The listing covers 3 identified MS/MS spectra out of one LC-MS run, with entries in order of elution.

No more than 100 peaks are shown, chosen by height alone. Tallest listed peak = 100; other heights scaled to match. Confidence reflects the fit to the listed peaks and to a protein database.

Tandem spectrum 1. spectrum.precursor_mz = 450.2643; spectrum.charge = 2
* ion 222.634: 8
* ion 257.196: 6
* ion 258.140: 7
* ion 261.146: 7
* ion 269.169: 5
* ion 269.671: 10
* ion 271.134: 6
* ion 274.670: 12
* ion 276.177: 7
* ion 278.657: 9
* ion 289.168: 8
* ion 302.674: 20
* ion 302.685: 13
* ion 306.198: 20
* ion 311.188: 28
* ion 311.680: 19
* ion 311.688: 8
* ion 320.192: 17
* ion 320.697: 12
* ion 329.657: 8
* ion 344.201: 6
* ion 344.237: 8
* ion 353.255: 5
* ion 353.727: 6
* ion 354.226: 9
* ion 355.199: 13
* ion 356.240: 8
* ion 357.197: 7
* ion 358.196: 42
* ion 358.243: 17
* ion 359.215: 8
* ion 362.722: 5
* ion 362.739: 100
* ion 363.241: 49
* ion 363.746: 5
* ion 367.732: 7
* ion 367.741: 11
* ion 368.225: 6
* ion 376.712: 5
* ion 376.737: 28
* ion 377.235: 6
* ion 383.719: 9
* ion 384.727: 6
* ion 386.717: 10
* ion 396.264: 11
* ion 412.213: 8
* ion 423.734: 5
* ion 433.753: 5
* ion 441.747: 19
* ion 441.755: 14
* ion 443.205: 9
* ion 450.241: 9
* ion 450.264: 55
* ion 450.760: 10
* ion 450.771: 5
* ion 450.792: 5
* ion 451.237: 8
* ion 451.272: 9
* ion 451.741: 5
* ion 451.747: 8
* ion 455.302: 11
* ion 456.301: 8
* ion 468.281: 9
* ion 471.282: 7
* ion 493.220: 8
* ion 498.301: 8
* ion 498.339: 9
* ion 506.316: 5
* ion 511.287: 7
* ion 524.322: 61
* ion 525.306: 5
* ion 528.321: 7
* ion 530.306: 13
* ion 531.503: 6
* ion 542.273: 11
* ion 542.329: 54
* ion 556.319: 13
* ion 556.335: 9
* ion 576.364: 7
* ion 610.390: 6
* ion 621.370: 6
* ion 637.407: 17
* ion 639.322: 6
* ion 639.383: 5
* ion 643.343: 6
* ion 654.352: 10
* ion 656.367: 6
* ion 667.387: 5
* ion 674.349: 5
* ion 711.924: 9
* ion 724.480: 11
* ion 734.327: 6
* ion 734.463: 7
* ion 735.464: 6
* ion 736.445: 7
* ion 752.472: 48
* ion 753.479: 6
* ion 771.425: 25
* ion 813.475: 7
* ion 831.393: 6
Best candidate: KKTPSPIE
Assignment confidence: firm, 99%
Also possible: none found
Mods: none
Peaks accounted for: 257.20 b2; 261.15 y2; 311.19 b6-H2O^2; 311.68 b6-NH3^2; 311.69 b6-H2O^2 13C; 320.19 b6^2; 320.70 b6^2 13C; 358.20 y3; 358.24 b3; 367.73 b7-H2O^2; 368.23 b7-NH3^2; 376.74 b7^2; 377.24 b7^2 13C; 441.75 prec-NH3^2; 450.26 prec^2; 455.30 b4; 524.32 b5-H2O; 525.31 b5-NH3; 542.27 y5; 542.33 b5; 621.37 b6-H2O; 639.38 b6; 734.46 b7-H2O; 735.46 b7-H2O 13C; 752.47 b7; 753.48 b7 13C; 771.43 y7

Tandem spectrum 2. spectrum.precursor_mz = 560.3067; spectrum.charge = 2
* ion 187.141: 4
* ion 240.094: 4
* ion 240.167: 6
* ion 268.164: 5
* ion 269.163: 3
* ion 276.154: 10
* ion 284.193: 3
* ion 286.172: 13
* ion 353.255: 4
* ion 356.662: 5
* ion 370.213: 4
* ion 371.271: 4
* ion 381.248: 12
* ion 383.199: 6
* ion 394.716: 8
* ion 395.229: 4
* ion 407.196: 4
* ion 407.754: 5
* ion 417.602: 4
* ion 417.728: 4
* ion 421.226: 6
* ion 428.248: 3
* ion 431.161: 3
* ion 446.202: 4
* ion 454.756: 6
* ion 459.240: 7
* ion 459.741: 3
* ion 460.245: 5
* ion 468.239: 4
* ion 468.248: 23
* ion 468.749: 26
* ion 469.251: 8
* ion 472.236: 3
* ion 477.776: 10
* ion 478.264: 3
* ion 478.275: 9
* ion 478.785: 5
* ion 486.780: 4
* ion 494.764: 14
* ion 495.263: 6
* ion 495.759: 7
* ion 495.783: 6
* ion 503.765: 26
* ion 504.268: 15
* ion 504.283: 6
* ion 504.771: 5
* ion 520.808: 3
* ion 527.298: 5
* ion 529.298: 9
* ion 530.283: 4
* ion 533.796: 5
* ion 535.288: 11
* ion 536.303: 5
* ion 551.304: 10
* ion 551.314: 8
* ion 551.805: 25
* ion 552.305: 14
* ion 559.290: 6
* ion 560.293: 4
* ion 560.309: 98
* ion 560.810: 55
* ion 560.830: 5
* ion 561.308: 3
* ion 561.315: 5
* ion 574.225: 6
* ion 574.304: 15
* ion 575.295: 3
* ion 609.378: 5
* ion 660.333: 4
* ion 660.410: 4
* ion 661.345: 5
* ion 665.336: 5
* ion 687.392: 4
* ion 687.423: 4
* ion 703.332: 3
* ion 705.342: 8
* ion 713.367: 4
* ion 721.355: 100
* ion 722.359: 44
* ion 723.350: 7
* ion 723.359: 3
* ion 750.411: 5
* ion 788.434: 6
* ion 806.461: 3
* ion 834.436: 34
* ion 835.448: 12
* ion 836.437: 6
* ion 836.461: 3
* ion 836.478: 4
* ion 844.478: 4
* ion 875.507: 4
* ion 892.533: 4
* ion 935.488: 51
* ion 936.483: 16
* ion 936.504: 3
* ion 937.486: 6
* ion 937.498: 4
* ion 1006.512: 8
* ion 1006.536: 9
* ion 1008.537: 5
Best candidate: LATLGEKMKE
Assignment confidence: firm, 99%
Also possible: none found
Mods: none
Peaks accounted for: 268.16 b3-H2O; 276.15 y2; 286.17 b3; 381.25 b4-H2O; 407.20 y3; 417.73 y7^2; 428.25 LGEK internal; 459.24 y8-H2O^2; 459.74 y8-H2O^2 13C; 468.25 y8^2; 468.75 y8^2 13C; 469.25 y8^2 13C2; 477.78 b9-H2O^2; 478.26 b9-NH3^2; 478.28 b9-H2O^2 13C; 486.78 b9^2; 494.76 y9-H2O^2; 495.26 y9-H2O^2 13C; 503.77 y9^2; 504.27 y9^2 13C; 504.77 y9^2 13C2; 535.29 y4; 551.30 prec-H2O^2; 551.81 prec-NH3^2; 552.31 prec-NH3^2 13C; 560.31 prec^2; 560.81 prec^2 13C; 561.31 prec^2 13C2; 561.32 prec^2 13C2; 703.33 y6-H2O; 721.36 y6; 722.36 y6 13C; 723.36 y6 13C2; 834.44 y7; 935.49 y8; 936.48 y8 13C; 937.49 y8 13C2; 1006.51 y9

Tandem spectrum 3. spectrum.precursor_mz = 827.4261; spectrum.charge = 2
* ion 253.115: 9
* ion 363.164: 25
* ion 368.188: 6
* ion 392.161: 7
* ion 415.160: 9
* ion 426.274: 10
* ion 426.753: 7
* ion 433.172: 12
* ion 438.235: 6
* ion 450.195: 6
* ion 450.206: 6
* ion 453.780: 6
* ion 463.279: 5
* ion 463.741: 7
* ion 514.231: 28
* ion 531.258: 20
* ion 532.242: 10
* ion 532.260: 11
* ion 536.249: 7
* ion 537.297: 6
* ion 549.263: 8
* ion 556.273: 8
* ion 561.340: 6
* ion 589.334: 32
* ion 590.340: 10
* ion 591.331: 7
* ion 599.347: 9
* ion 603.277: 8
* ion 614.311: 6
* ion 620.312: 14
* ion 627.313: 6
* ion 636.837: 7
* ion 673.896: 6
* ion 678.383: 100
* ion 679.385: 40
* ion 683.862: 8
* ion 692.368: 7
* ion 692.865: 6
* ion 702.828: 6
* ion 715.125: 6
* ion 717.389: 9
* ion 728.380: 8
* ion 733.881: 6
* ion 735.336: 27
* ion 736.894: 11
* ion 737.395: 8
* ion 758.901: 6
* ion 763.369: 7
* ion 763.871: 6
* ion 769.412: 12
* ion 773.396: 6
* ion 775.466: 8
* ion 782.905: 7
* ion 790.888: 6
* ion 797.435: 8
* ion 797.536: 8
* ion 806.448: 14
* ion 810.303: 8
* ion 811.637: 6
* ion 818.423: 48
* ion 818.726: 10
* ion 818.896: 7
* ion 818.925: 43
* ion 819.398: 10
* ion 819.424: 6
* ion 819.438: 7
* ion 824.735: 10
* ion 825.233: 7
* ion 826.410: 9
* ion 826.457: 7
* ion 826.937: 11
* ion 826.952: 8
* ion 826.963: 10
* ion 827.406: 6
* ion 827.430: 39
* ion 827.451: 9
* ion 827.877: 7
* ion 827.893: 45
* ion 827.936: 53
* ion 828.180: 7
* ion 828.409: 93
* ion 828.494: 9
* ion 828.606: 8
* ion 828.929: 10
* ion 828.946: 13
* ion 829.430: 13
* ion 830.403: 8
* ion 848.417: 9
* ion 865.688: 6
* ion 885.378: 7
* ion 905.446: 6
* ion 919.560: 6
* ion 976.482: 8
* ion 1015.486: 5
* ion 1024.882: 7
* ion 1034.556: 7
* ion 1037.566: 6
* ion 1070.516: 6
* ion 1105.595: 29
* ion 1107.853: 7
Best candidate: QAYSVADLQPKSLYA
Assignment confidence: firm, 99%
Also possible: none found
Mods: none
Peaks accounted for: 253.12 y2; 363.16 b3; 426.27 PKSL internal; 433.17 b4-NH3; 450.20 b4; 531.26 b5-H2O; 532.24 b5-NH3; 532.26 b5-H2O 13C; 549.26 b5; 589.33 PKSLY internal; 590.34 PKSLY internal 13C; 603.28 b6-NH3; 620.31 b6; 678.38 y6; 679.39 y6 13C; 692.37 b13-H2O^2; 692.87 b13-H2O^2 13C; 735.34 b7; 782.91 b14^2; 806.45 y7; 818.42 prec-H2O^2; 818.93 prec-H2O^2 13C; 819.42 prec-H2O^2 13C2; 827.43 prec^2; 830.40 b8-H2O; 848.42 b8; 976.48 b9; 1034.56 y9; 1105.60 y10

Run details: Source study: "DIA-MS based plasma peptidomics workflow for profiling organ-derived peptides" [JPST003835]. Taxon: Mus musculus. Conditions of this sample: material: muscle; extract: endogenous peptide extract. Note that the peptides were measured with no protease digestion. The experiment used timsTOF HT as its mass spectrometer.